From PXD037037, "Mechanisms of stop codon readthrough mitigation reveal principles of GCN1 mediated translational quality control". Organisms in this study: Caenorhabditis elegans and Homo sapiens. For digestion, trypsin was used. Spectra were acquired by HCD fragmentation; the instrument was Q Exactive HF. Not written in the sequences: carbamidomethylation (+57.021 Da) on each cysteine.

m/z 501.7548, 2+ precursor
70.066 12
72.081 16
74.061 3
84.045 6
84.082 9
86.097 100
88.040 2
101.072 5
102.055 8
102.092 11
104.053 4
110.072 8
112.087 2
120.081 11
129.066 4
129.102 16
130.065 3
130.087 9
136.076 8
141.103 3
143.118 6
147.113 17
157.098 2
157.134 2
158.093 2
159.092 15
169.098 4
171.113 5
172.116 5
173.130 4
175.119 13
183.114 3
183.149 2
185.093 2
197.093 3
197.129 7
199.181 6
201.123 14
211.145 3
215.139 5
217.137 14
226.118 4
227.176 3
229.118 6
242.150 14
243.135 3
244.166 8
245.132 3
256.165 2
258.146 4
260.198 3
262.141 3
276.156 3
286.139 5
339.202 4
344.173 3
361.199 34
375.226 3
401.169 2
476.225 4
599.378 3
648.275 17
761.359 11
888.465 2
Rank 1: AGLLGDDWR, almost certain, 99%
Calculated monoisotopic mass: 1001.4930 Da; Mass error: +2.0 ppm; Share of listed intensity explained: 49%; Bond coverage: 6 of 8; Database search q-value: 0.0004; Species: Caenorhabditis elegans; Order taken from the database: A1-G2, G5-D6
Labelled peaks: {"immonium L/I": 86.097, "y2": 361.199, "y5": 648.275, "immonium W": 159.092, "b3": 242.150, "y1": 175.119, "y6": 761.359, "GL-CO internal": 143.118, "LL-CO internal": 199.181, "a2": 101.072, "LGD internal": 286.139, "GL internal": 171.113, "y3": 476.225, "b2": 129.066, "LL internal": 227.176, "y2-NH3": 344.173, "y1-NH3": 158.093, "immonium D": 88.040, "immonium R-NH3": 112.087, "LGDD internal": 401.169}